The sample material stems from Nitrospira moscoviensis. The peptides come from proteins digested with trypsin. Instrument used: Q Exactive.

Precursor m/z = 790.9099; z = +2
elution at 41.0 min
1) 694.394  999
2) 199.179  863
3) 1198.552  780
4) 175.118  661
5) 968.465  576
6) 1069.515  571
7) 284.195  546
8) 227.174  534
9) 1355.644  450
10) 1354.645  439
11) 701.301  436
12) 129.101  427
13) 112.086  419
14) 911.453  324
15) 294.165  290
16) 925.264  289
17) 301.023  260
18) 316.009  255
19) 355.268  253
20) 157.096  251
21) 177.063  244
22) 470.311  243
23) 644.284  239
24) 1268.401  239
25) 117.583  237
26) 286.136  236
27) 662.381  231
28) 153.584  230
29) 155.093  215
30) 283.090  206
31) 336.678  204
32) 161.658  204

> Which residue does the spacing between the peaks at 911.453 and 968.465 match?
The observed gap, 57.012, agrees with the residue mass of glycine (G), 57.021.

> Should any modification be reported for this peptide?
Yes; carbamidomethylation on C9.

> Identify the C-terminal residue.
Residue: arginine (R).

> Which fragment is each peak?
175.118 is y1 +R, 694.394 is y6, 911.453 is y8 +GC(+57.02), 968.465 is y9 +G, 1069.515 is y10 +T, 1198.552 is y11 +E, 1354.645 is y13 +GV, 227.174 is b2 +IL, 284.195 is b3 +G, 199.179 is a2, 129.101 is internal GV-CO, 157.096 is internal GV, 286.136 is internal GVE, 112.086 is immonium R-NH3, 1355.644 is y13 isotope

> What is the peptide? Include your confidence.
ILGVETGGC(+57.02)PHTAIR (99%)

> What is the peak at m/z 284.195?
m/z 284.195 is due to b3, that is, the first 3 residues (ILG), charge 1+.

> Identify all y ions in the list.
y1, y6, y8, y9, y10, y11 and y13.